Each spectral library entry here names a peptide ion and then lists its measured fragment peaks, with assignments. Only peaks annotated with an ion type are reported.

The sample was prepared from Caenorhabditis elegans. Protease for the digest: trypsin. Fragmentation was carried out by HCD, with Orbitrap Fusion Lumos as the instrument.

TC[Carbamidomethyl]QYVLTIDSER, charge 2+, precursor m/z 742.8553
#1 (136.076 19) = immonium Y
#2 (262.085 31) = b2
#3 (390.147 31) = b3
#4 (391.197 48) = y3
#5 (720.358 70) = y6
#6 (833.444 100) = y7
#7 (932.513 55) = y8
#8 (1095.581 56) = y9
#9 (1223.631 48) = y10
Assignment confidence: 0.99

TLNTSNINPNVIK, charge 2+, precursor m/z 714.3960
#1 (129.102 7) = y1-18
#2 (147.113 10) = y1
#3 (187.144 100) = a2
#4 (215.139 40) = b2
#5 (260.197 16) = y2
#6 (311.171 17) = b3-18
#7 (329.184 15) = b3
#8 (424.254 7) = int PNVI
#9 (425.215 18) = int NPNV
#10 (570.363 75) = y5
#11 (667.377 10) = y6-17
#12 (684.404 54) = y6
#13 (744.388 7) = b7
#14 (797.491 29) = y7
#15 (911.531 41) = y8
#16 (998.565 65) = y9
#17 (1099.613 42) = y10
#18 (1196.626 14) = y11-17
#19 (1213.656 59) = y11
Assignment confidence: 0.99

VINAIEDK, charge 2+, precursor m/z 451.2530
#1 (129.103 17) = y1-18
#2 (130.087 5) = y1-17
#3 (147.114 11) = y1
#4 (158.093 6) = int NA-28
#5 (185.129 4) = int AI
#6 (185.166 94) = a2
#7 (186.089 16) = int NA
#8 (200.141 5) = int IN-28
#9 (213.161 20) = b2
#10 (228.136 6) = int IN
#11 (244.131 3) = y2-18
#12 (262.142 26) = y2
#13 (299.173 25) = int INA
#14 (327.207 4) = b3
#15 (358.164 5) = int IED
#16 (373.174 28) = y3-18
#17 (391.186 20) = y3
#18 (428.219 4) = int NAIE
#19 (504.271 20) = y4
#20 (575.307 19) = y5
#21 (672.324 16) = y6-17
#22 (689.350 100) = y6
#23 (802.434 24) = y7
Assignment confidence: 0.99

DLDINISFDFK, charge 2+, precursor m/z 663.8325
#1 (120.081 7) = immonium F
#2 (129.103 4) = y1-18
#3 (147.113 8) = y1
#4 (200.140 6) = int IN-28
#5 (201.124 100) = a2
#6 (228.135 10) = int IN
#7 (229.120 36) = b2
#8 (235.108 5) = int SF
#9 (294.184 23) = y2
#10 (326.135 5) = b3-18
#11 (343.161 9) = int DIN
#12 (344.148 40) = b3
#13 (350.139 6) = int SFD
#14 (409.212 11) = y3
#15 (556.287 7) = y4
#16 (643.315 30) = y5
#17 (756.397 14) = y6
#18 (870.443 27) = y7
#19 (983.523 10) = y8
#20 (1098.557 17) = y9
Assignment confidence: 0.99